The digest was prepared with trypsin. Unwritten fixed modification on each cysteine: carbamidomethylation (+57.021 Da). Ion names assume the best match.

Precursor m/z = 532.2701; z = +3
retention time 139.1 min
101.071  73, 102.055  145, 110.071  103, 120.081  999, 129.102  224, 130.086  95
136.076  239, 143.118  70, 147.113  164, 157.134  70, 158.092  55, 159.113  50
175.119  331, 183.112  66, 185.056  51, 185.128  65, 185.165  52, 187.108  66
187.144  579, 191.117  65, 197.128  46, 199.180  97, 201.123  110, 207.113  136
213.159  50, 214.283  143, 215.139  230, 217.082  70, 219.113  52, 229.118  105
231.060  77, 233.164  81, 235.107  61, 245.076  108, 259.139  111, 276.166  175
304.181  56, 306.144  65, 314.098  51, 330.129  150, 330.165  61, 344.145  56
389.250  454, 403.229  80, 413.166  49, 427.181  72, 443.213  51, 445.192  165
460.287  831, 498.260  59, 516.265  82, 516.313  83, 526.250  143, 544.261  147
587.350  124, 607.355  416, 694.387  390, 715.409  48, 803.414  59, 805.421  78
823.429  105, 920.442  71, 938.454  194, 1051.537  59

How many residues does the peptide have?
It has 14 residues.

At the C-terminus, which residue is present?
R = arginine.

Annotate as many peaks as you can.
imm E 102.055, imm F 120.081, internal AI-CO 157.134, y1-NH3 158.092, y1 175.119, internal AI 185.128, internal VL-CO 185.165, a2 187.144, internal FA-CO 191.117, b2-H2O 197.128, internal LD-CO 201.123, internal SF-CO 207.113, internal VL 213.159, b2 215.139, internal ES 217.082, internal FA 219.113, internal LD 229.118, internal DD 231.060, internal SF 235.107, internal N[Deamidated]E 245.076, y2-NH3 259.139, y2 276.166, y5^2+ 304.181, internal SFA 306.144, internal DDV 330.129, b3 330.165, internal LDD 344.145, y3 389.250, b4-H2O 427.181, internal LDDV 443.213, b4 445.192, y4 460.287, a5 516.265, b5-H2O 526.250, b5 544.261, y5 607.355, y6 694.387, y7-H2O 805.421, y7 823.429, y8-H2O 920.442, y8 938.454, y9 1051.537

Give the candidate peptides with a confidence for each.
TLDDVLN[Deamidated]ESFAITR, 0.99

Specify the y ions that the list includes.
y1, y2, y3, y4, y5, y6, y7, y8 and y9.

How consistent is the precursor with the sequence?
The theoretical m/z is 532.2701, which gives an error of -0.1 ppm.